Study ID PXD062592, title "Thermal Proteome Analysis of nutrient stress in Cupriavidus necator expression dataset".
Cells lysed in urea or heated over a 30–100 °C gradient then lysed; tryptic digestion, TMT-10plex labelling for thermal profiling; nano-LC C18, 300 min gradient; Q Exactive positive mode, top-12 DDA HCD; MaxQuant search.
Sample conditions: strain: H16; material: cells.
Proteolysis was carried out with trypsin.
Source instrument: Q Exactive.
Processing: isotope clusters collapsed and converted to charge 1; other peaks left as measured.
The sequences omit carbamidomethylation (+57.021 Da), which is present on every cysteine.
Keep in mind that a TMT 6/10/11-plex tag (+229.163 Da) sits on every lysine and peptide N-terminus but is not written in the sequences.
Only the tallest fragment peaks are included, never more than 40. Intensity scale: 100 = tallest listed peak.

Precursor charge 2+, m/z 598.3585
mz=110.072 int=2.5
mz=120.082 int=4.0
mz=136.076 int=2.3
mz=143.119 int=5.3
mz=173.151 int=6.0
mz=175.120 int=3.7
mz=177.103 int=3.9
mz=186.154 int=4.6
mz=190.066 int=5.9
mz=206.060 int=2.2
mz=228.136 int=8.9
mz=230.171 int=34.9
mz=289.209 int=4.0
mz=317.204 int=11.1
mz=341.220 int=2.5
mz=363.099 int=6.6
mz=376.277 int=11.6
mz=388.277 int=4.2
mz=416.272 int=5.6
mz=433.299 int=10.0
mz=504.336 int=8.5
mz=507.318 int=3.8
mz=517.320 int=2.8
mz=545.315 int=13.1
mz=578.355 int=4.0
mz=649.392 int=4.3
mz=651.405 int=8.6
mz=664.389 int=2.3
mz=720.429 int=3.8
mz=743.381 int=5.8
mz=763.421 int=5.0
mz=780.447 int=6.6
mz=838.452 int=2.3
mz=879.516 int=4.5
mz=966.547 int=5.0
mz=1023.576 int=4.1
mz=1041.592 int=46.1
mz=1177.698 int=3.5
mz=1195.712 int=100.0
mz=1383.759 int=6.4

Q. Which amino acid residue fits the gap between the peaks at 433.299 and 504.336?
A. The observed gap, 71.037, agrees with the residue mass of alanine (A), 71.037.

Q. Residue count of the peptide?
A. 7 amino acid residues.

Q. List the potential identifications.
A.
  SVEFAGK, 99%

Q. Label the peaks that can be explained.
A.
  376.28 y1 +K
  433.30 y2 +G
  504.34 y3 +A
  651.41 y4 +F
  780.45 y5 +E
  879.52 y6 +V
  317.20 b1 +S
  416.27 b2 +V
  545.32 b3 +E
  763.42 b5 +FA
  289.21 a1
  388.28 a2
  517.32 a3
  1195.71 precursor
  120.08 immonium F
  230.17 intact tag

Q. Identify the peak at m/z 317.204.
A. m/z 317.204 is identified as b1, representing the first residue (S), charge 1+.

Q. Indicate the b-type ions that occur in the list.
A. b1, b2, b3 and b5.